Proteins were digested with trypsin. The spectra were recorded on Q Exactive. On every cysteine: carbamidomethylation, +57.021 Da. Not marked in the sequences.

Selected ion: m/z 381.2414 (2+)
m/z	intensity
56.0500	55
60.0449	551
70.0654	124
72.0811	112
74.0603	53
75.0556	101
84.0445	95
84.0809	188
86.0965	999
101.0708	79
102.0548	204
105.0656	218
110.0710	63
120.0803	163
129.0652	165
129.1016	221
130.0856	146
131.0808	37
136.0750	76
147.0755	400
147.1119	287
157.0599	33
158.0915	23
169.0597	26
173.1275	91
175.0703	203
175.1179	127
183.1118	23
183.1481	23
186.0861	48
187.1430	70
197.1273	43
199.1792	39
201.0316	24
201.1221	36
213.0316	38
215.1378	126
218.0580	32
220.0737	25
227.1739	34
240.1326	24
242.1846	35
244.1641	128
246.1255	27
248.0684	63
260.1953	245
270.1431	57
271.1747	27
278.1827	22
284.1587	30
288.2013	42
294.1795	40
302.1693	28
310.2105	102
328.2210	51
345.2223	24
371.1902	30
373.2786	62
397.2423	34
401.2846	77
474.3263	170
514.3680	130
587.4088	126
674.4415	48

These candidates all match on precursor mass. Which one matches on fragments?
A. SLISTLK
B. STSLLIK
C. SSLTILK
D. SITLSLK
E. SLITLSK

C: SSLTILK. Matches among the b and y ions: 4 for A, 4 for B, 7 for C, 5 for D and 3 for E.

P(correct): 0.98
Matched peaks:
mz,ion
86.0965,immonium L/I
60.0449,a1
147.0755,a2
147.1119,y1
260.1953,y2
129.1016,y1-H2O
175.0703,b2
84.0809,immonium K-NH3
474.3263,y4
130.0856,y1-NH3
215.1378,internal LT
587.4088,y5
310.2105,internal LTI-H2O
173.1275,internal SL-CO
187.1430,internal LT-CO
373.2786,y3
270.1431,b3-H2O
74.0603,immonium T
328.2210,internal LTI
674.4415,y6
197.1273,internal LT-H2O
199.1792,internal IL-CO
201.1221,internal SL
242.1846,y2-H2O
227.1739,internal IL
157.0599,b2-H2O
284.1587,internal SLT-H2O
371.1902,b4-H2O
302.1693,internal SLT
183.1118,internal SL-H2O